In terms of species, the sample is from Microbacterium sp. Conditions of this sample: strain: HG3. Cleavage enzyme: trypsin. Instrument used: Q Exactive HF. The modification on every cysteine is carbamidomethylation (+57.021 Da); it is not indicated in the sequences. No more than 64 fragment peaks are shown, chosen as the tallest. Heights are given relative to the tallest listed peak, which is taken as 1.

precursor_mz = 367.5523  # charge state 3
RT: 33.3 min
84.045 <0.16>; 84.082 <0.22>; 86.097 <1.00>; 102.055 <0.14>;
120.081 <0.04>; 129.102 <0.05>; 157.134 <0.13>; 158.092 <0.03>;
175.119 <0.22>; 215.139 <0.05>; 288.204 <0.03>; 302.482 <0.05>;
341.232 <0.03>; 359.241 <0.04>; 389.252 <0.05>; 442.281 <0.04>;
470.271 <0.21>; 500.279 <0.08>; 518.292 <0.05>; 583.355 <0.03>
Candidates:
#1 ARLEIETLR	99%
Modified residues: none; Formula: C47H85N15O15; Theoretical neutral mass: 1099.6350 Da; Share of listed intensity explained: 79%; Cleavages seen: 6 of 8; Protein: Chromosome segregation protein SMC (smc, A0ACD4B1L5); Position in protein: 787-795; Observed mass: 1099.635 Da
Assigned peaks:
y1	175.12
y2	288.20
y3	389.25
y4	518.29
b3	341.23
b4	470.27
b5	583.36
y1-17	158.09
y4-18	500.28
internal TL	215.14
imm E-18	84.05
imm L/I	86.10
imm E	102.06